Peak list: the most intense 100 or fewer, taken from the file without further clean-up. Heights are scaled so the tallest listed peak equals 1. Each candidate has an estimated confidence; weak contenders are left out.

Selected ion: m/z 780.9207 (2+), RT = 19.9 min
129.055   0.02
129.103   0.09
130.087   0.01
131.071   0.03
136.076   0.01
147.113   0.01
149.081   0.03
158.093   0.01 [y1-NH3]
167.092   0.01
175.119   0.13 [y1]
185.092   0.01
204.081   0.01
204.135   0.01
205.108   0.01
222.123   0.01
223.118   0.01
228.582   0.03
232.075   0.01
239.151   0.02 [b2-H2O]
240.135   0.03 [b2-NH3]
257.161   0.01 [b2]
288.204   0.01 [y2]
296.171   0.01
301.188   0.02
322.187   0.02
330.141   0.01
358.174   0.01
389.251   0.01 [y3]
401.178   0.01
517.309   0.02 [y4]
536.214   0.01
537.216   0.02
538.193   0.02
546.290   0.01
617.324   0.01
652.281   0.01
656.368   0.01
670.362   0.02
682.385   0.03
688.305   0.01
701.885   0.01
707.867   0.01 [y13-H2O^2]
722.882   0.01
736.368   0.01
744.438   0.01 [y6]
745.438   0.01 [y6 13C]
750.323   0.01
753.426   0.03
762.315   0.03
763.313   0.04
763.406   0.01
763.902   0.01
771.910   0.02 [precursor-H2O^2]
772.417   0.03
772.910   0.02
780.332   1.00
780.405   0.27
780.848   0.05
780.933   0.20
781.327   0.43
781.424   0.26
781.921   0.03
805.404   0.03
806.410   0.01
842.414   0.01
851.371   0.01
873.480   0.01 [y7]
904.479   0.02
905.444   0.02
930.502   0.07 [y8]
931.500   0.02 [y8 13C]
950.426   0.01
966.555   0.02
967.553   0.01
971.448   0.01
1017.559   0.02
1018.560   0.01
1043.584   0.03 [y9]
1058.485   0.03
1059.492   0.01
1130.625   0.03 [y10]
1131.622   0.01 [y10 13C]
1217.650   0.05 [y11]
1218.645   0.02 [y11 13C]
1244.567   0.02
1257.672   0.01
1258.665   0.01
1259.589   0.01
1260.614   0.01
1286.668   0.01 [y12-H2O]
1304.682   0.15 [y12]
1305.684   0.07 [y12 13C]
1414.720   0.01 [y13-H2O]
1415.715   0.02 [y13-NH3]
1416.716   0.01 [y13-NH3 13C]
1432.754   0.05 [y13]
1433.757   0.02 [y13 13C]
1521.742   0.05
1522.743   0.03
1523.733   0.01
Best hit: KQSSSLGEQVQTLR
Assignment confidence: 0.99
Modified residues: none | Mass error: +0.1 ppm | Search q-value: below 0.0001 | Protein match: Rootletin (CROCC, Q5TZA2) | Observed mass: 1559.827 Da

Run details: Sample species: Homo sapiens. Sample details: material: stress granule immunoprecipitate; genotype: FUS P525L; treatment: anti-GFP pull-down (GFP-G3BP1); stress: sodium arsenite 0.5 mM. Cleaved with trypsin. Acquisition: HCD on Orbitrap Exploris 480.